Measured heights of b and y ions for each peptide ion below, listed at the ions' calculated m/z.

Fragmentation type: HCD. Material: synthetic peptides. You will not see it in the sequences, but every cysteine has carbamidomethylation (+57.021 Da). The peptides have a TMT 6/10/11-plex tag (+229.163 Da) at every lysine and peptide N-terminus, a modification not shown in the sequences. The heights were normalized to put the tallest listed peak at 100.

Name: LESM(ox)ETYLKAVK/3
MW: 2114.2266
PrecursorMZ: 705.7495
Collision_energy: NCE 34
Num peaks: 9
343.254 17 b1+
376.276 17 y1+
452.323 8 y4++
472.297 8 b2+
475.344 8 y2+
546.381 17 y3+
590.397 8 y6++
640.921 17 y7++
705.442 100 y8++

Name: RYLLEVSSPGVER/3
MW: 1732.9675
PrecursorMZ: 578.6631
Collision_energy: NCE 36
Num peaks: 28
175.119 90 y1+
193.639 7 b1++
275.171 7 b2++
279.156 27 y5++
304.162 3 y2+
322.672 3 y6++
331.713 13 b3++
388.255 11 b4++
403.230 4 y3+
452.776 94 b5++
460.251 21 y4+
502.311 22 b6++
545.827 26 b7++
557.304 100 y5+
589.343 25 b8++
644.336 26 y6+
662.419 6 b3+
666.380 41 b10++
715.914 8 b11++
731.368 68 y7+
775.503 4 b4+
780.435 15 b12++
830.437 22 y8+
904.545 17 b5+
959.479 10 y9+
1090.646 3 b7+
1177.678 3 b8+
1185.647 3 y11+

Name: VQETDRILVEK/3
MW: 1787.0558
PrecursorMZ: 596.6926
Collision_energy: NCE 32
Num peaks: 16
329.239 29 b1+
376.276 41 y1+
457.297 9 b2+
479.761 55 b6++
493.832 100 y6++
505.318 56 y2+
536.303 11 b7++
586.340 33 b3+
601.869 39 y8++
604.387 62 y3+
642.380 10 b9++
706.901 13 b10++
717.471 28 y4+
730.420 22 y10++
802.414 51 b5+
830.555 23 y5+

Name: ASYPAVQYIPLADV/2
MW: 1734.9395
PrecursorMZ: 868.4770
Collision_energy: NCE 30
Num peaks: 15
118.086 2 y1+
233.113 4 y2+
301.207 2 b1+
304.150 7 y3+
388.239 4 b2+
417.234 3 y4+
514.287 100 y5+
551.303 28 b3+
627.371 6 y6+
648.355 2 b4+
719.393 41 b5+
818.461 38 b6+
946.520 48 b7+
1109.583 49 b8+
1222.667 51 b9+

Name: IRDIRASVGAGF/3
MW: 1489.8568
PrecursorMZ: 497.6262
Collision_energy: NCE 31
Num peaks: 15
166.086 64 y1+
223.108 42 y2+
250.181 2 b2++
294.145 2 y3+
307.695 17 b3++
343.254 3 b1+
442.287 4 b5++
521.322 4 b7++
570.856 5 b8++
599.367 50 b9++
614.382 17 b3+
634.885 53 b10++
663.396 100 b11++
877.489 10 y9+
992.516 2 y10+